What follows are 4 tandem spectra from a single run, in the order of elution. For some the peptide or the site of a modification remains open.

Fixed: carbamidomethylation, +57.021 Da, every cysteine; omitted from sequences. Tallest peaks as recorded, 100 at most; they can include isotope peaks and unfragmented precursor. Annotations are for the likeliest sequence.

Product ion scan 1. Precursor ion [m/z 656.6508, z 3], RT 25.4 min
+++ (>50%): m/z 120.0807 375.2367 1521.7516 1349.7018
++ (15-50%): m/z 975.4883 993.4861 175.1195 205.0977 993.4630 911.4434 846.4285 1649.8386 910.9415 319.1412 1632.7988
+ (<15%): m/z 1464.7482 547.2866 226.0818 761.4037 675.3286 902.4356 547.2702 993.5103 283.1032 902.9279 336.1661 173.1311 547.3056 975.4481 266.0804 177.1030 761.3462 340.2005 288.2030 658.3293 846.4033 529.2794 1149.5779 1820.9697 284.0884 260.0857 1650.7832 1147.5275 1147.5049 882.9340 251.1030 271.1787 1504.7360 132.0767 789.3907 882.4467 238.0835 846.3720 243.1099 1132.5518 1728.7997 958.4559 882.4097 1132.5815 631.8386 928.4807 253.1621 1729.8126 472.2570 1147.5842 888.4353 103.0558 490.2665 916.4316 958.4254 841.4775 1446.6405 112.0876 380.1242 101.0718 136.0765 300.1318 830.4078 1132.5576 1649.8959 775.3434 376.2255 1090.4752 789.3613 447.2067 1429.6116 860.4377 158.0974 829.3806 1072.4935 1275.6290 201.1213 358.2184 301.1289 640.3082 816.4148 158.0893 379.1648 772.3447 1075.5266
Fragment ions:
y1+ +R: 175.1195
y2+ +I: 288.2030
y3+ +S: 375.2367
y4+ +D: 490.2665
y9+: 993.4861
y16++: 860.4377
y1-NH3+: 158.0893
y2-NH3+: 271.1787
y4-H2O+: 472.2570
y8-H2O+: 888.4353
y9-H2O+: 975.4883
y17-NH3++: 902.4356
b7-H2O+: 772.3447
b9-NH3+: 958.4559
imm(R-NH3): 112.0876
Call: M(ox)TSSNRPKGSTVTDDSIR
Reliability: 90%
Not ruled out: none close

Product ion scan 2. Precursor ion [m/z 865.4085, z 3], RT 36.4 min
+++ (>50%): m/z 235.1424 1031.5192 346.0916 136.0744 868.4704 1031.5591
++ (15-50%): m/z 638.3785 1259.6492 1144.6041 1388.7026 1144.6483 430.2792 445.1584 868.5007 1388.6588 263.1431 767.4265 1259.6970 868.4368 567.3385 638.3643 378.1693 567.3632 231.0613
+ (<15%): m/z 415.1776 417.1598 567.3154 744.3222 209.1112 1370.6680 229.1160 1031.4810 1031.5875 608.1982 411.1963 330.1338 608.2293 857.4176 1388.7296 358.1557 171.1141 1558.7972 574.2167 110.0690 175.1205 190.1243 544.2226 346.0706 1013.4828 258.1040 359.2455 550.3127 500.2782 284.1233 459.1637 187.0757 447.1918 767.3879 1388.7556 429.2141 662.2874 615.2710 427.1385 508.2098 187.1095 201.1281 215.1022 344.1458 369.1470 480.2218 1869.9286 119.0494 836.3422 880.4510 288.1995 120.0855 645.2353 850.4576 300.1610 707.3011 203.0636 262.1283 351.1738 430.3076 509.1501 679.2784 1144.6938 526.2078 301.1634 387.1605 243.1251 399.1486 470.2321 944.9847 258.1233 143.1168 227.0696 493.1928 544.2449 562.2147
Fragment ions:
y1+ +R: 175.1205
y2+ +I: 288.1995
y3+ +A: 359.2455
y4+ +A: 430.2792
y5+ +H: 567.3385
y6+ +A: 638.3785
y7+ +E: 767.4265
y8+ +T: 868.4704
y9+ +Y: 1031.5192
y10+ +L: 1144.6041
y11+ +D: 1259.6492
y12+ +E: 1388.6588
y14+ +GL: 1558.7972
b2+ +YV: 263.1431
b3+ +D: 378.1693
b4+ +D: 493.1928
b5+ +D: 608.2293
b6+ +V: 707.3011
b7+ +E: 836.3422
y5-NH3+: 550.3127
y8-H2O+: 850.4576
y12-H2O+: 1370.6680
y17-H2O+: 1869.9286
a2+: 235.1424
internal-GL: 171.1141
internal-VD-CO: 187.1095
internal-VD: 215.1022
internal-DD: 231.0613
internal-VDD: 330.1338
internal-DVE: 344.1458
internal-DDD: 346.0916
internal-VDDD: 445.1584
imm(H): 110.0690
imm(Y): 136.0744
Call: YVDDDVEAEGLEDLYTEAHAAIR
Reliability: 99%
Not ruled out: none close

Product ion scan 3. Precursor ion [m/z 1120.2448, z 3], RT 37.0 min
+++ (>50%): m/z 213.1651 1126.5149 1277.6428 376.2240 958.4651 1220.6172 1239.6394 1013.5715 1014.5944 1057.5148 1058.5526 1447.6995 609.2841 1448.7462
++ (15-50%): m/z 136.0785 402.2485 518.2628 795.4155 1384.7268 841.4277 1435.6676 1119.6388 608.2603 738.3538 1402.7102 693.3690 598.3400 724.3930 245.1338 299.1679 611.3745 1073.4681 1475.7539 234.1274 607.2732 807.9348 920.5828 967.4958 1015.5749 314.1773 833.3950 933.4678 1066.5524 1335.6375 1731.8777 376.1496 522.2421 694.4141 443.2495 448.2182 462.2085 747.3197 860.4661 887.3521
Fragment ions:
y7+: 795.4155
y8+ +Y: 958.4651
y9+ +V: 1057.5148
y10+ +Y: 1220.6172
y11+ +G: 1277.6428
y13++ +PT: 738.3538
b3+ +VLY: 376.2240
y5-H2O+: 607.2732
y5-NH3+: 608.2603
imm(Y): 136.0785
Call: VLYLGGASGTSVSHVADIVGPTGYVYAVEFSSR
Reliability: 60%
Not ruled out: none close

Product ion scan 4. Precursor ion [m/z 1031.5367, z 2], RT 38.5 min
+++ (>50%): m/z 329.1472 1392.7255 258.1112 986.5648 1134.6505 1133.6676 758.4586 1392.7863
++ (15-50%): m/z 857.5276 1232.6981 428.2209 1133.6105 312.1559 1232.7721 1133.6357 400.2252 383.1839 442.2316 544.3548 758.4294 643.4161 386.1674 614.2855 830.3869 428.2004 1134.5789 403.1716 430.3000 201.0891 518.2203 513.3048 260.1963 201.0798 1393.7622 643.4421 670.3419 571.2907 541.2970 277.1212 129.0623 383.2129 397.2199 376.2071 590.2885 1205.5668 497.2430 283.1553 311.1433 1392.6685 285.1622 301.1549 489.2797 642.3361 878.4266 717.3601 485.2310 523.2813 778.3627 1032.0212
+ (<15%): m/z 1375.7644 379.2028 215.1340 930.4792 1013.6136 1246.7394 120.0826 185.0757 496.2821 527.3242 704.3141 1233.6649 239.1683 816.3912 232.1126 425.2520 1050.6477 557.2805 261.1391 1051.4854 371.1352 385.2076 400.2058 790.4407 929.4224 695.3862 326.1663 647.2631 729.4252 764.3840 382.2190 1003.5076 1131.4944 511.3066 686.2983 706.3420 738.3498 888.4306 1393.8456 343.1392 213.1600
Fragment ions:
y2+ +LK: 260.1963
y4+ +GI: 430.3000
y5+ +N: 544.3548
y6+ +V: 643.4161
y7+ +D: 758.4294
y8+ +V: 857.5276
y9+ +E: 986.5648
y10+ +F: 1133.6105
y11+ +V: 1232.6981
y12+ +C: 1392.7255
b3+ +AGE: 258.1112
b4+ +A: 329.1472
b5+ +V: 428.2209
b6+ +L: 541.2970
b7+ +E: 670.3419
b8+ +C: 830.3869
b9+ +V: 929.4224
b11+ +FE: 1205.5668
y5-NH3+: 527.3242
b6-H2O+: 523.2813
a6+: 513.3048
internal-DVNG: 386.1674
imm(F): 120.0826
Call: AGEAVLECVFEVDVNGILK
Reliability: 99%
Not ruled out: none close

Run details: Digestion of the proteins employed trypsin.